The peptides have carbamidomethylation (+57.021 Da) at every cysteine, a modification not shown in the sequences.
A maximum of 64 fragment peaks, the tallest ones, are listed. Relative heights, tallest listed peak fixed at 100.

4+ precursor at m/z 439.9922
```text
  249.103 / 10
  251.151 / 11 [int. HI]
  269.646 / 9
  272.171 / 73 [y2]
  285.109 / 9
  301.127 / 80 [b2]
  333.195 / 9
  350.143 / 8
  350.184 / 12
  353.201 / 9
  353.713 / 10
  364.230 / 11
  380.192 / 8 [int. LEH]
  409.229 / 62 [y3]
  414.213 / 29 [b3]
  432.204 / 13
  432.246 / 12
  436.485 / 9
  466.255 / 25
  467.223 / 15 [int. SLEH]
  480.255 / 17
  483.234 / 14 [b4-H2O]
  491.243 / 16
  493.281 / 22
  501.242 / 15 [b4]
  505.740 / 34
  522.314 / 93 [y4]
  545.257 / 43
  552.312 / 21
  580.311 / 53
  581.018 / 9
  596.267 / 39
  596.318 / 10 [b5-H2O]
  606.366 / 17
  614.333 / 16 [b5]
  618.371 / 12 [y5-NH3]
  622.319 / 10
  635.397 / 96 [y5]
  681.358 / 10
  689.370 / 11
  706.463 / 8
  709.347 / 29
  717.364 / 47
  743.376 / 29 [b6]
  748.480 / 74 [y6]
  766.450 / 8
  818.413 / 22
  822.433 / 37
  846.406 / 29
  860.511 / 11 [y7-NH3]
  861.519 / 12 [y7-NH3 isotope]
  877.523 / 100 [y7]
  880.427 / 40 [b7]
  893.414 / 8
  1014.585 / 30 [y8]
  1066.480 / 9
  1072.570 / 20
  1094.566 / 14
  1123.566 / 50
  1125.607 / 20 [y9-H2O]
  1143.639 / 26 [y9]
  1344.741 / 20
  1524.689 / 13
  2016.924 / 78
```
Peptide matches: {"YHISLEHEILLHPR": "99%"}
Molecular formula: C81H125N23O21
Calculated monoisotopic mass: 1755.9420 Da
Precursor mass error: -1.3 ppm
Bond coverage: 11 of 13
Protein match: DNA-directed RNA polymerase II subunit RPB7 (Polr2g, P62488)
Residues: 3-16
Precursor neutral mass: 1755.940 Da
Order taken from the database: Y1-H2, P13-R14

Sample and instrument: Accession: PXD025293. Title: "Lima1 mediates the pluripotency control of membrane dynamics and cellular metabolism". Sample from Mus musculus. Recorded for this sample: treatment: proximity-dependent biotinylation of Lima1 interactors; extract: anti-biotin antibody enrichment of biotinylated peptides. enzyme=trypsin. Spectra from timsTOF Pro. Charge deconvolution was applied to those fragments whose charge was readable.